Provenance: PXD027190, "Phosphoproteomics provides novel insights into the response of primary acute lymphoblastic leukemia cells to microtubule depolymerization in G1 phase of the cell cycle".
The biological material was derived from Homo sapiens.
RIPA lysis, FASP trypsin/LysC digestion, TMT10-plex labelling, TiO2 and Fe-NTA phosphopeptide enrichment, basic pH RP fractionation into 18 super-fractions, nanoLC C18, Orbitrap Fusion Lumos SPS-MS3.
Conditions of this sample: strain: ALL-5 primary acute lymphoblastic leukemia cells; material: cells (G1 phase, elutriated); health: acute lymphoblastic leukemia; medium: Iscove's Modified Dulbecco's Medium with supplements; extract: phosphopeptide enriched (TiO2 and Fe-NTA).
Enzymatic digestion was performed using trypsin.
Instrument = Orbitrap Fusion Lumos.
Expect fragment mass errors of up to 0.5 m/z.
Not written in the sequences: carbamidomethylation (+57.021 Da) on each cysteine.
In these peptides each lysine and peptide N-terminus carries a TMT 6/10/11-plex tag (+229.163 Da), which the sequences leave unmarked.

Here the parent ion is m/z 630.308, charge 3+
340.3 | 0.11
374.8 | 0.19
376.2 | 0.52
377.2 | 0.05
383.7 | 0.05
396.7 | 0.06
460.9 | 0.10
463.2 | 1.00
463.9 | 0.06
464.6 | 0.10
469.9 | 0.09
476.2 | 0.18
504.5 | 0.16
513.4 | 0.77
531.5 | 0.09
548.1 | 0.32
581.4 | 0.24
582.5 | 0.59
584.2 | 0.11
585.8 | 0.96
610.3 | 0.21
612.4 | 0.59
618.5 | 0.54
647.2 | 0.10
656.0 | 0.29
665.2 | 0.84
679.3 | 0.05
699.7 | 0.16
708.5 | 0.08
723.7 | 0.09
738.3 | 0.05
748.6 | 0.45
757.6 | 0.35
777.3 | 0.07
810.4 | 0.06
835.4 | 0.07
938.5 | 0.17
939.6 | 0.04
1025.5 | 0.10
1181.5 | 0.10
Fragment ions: y4-H3PO4++ = 340.3; y1+ = 376.2; y1+ iso1 = 377.2; y5-H3PO4++ = 383.7; b6-H2O++ = 396.7; b7-H2O++ = 460.9; y2+ = 463.2; b7++ = 469.9; y6++ = 476.2; b8-H2O++ = 504.5; b8++ = 513.4; y8++ = 584.2; y3+ = 610.3; b11-H3PO4++ = 665.2; y4-H3PO4+ = 679.3; b12-H3PO4++ = 708.5; b12-H2O++ = 748.6; b12++ = 757.6; y4+ = 777.3; b6+ = 810.4; b7+ = 938.5; b7+ iso1 = 939.6; b8+ = 1025.5; b10-H3PO4+ = 1181.5
Peptide: TFGSTSQSSS[+79.9663]FSK, 0.80; alternatively TFGSTSQSS[+79.9663]SFSK, 0.15
The peaks do not settle the modification site.
Source protein: Zinc finger protein 644 (ZNF644, Q9H582) | Position in protein: 664-676